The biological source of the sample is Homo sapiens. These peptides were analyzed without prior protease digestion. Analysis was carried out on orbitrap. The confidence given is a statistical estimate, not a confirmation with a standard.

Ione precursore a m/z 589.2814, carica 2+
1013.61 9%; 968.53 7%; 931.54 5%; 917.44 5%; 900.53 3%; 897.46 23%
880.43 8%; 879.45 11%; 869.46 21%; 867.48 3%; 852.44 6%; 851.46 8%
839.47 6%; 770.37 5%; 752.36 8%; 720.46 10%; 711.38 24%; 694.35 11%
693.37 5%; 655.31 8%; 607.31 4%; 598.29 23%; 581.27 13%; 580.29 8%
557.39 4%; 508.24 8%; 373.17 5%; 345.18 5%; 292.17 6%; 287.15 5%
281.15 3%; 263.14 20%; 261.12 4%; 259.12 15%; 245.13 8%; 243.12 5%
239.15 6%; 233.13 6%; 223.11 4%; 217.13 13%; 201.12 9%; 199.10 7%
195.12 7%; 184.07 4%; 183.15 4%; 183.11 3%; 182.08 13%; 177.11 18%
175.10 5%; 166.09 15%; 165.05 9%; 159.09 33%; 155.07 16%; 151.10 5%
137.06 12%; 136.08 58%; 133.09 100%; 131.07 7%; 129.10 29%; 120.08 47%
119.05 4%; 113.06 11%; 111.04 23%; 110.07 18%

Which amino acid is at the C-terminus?
That is phenylalanine (F).

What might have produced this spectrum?
YPFYKTDPF [99%]

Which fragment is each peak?
Y immonium	136.08
F immonium	120.08
y_2	263.14
y_1	166.09
y_6-H2O	752.36
y_2-H2O	245.13
int YKTD	508.24
a_2	233.13
y_6	770.37
y_7	917.44
int KTD	345.18
y_5	607.31
b_2	261.12

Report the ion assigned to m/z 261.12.
m/z 261.12, ion b_2, the first 2 residues (YP), charge 1+.

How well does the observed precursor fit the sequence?
With a calculated m/z of 589.2819, the error comes to -0.8 ppm.